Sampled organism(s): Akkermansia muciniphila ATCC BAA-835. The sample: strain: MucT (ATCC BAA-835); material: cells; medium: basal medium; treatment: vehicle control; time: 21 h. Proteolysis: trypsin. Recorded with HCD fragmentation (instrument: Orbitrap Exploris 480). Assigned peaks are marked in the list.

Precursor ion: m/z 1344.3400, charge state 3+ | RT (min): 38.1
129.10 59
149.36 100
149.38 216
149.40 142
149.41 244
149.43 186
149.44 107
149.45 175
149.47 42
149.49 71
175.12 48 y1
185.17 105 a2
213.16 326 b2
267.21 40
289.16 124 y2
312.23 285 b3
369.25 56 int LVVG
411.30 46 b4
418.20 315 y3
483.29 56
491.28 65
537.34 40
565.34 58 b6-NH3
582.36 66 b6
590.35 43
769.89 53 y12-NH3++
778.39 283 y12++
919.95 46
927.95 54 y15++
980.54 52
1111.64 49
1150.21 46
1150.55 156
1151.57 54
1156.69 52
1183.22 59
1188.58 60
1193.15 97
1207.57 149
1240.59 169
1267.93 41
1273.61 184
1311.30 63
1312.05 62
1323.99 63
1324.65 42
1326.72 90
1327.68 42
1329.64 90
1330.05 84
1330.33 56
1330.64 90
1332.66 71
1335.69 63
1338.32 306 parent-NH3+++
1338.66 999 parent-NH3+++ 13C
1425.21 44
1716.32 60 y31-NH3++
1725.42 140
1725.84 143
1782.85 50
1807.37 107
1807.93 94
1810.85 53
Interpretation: VLVVGNPCNTNALIAMHNASGVPSDRFFAMTRLDENR as its M+1 isotope
Certainty: 0.40
Runners-up: VLVVGNPCNTNALIAMHN(+0.98)ASGVPSDRFFAMTRLDENR [0.25]; VLVVGNPCNTN(+0.98)ALIAMHNASGVPSDRFFAMTRLDENR [0.10]; VLVVGNPCN(+0.98)TNALIAMHNASGVPSDRFFAMTRLDENR [0.10]
Measured neutral mass: 4029.998 Da (M+1 peak)